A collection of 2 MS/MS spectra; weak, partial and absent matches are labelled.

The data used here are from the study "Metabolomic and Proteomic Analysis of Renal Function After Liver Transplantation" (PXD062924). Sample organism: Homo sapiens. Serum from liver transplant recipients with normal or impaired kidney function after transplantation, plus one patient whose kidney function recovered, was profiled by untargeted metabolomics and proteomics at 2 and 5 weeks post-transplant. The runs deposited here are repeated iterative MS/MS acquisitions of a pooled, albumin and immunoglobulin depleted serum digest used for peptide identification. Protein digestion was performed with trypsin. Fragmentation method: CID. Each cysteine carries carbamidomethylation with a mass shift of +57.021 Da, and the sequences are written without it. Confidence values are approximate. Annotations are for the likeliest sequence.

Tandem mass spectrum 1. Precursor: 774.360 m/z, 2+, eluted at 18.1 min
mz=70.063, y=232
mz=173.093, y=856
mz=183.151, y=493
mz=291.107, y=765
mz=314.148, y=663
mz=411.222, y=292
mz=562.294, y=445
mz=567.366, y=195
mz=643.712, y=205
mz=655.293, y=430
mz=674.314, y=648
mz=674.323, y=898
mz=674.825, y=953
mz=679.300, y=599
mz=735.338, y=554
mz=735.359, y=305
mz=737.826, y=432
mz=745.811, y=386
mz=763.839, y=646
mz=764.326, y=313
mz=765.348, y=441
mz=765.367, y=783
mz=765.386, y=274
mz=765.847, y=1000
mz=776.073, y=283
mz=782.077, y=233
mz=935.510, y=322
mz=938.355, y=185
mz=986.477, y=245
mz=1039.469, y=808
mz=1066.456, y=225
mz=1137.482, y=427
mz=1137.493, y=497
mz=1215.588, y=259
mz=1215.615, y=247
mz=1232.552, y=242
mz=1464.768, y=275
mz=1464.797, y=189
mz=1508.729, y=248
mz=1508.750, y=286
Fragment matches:
| m/z | ion |
|---|---|
| 1066.456 | y8 |
| 1137.493 | y9 +A |
| 674.323 | y11++ +PL |
| 411.222 | b4 |
| 1232.552 | y10-H2O |
| 173.093 | a2 |
| 765.348 | precursor-H2O++ |
| 765.847 | precursor-NH3++ |
| 70.063 | imm(P) |
| 674.825 | y11++ isotope |
Ranking:
1. AEPLAFTFSHDYK with a sodium ion in place of a proton (+21.982 Da) (unlocalised)	30%

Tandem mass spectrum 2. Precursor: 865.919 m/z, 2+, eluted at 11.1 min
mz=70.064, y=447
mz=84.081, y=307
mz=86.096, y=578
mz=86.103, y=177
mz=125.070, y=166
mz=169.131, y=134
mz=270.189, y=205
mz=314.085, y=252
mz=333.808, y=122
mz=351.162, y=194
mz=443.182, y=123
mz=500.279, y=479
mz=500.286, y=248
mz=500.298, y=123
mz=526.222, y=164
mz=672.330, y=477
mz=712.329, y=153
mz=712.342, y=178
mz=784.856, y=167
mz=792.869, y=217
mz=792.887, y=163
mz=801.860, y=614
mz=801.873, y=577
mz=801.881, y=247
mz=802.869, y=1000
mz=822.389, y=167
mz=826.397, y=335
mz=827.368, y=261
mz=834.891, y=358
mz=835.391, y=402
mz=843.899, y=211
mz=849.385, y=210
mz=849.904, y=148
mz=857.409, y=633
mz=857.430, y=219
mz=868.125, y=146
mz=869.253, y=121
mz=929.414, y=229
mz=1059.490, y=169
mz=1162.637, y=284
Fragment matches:
| m/z | ion |
|---|---|
| 526.222 | y4 |
| 1059.490 | y9 |
| 270.189 | b2 +LR |
| 500.286 | b4 +TE |
| 672.330 | b6 +GD |
| 792.869 | b14++ |
| 712.329 | b7-NH3 |
| 857.409 | precursor-NH3++ |
| 84.081 | imm(K-NH3) |
| 86.096 | imm(L/I) |
Ranking:
1. LRTEGDGVYTLNNEK and a sodium ion in place of a proton (+21.982 Da), position not fixed by the fragments	40%